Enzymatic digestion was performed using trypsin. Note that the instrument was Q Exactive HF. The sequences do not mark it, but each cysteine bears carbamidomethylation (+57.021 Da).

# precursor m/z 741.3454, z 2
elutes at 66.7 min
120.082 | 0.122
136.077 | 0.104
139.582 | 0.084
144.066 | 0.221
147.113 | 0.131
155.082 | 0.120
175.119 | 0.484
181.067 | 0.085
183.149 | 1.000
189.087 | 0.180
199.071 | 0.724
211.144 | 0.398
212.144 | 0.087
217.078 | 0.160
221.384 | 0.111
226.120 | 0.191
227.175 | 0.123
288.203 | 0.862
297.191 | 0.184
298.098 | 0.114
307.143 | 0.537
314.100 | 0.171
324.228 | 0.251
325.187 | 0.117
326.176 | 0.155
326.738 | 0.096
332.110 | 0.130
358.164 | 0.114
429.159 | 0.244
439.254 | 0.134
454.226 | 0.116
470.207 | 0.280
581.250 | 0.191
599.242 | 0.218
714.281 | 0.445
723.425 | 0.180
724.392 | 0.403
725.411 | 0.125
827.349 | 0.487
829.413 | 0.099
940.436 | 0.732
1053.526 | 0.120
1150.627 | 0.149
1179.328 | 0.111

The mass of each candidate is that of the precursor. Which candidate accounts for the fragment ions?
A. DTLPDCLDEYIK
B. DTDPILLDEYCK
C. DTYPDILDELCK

Which one? B, DTDPILLDEYCK. Matched b and y ions per candidate: 3 for A, 11 for B and 3 for C.

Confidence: 0.99
Assigned peaks:
183.149: int(PI-CO)
940.436: y7
199.071: b2-H2O
307.143: y2
827.349: y6
714.281: y5
211.144: int(PI)
470.207: y3
324.228: int(PIL)
429.159: b4
599.242: y4
581.250: y4-H2O
189.087: a2
314.100: b3-H2O
217.078: b2
439.254: int(DPIL)
147.113: y1
332.110: b3
227.175: int(IL)
1053.526: y8
136.077: Y immonium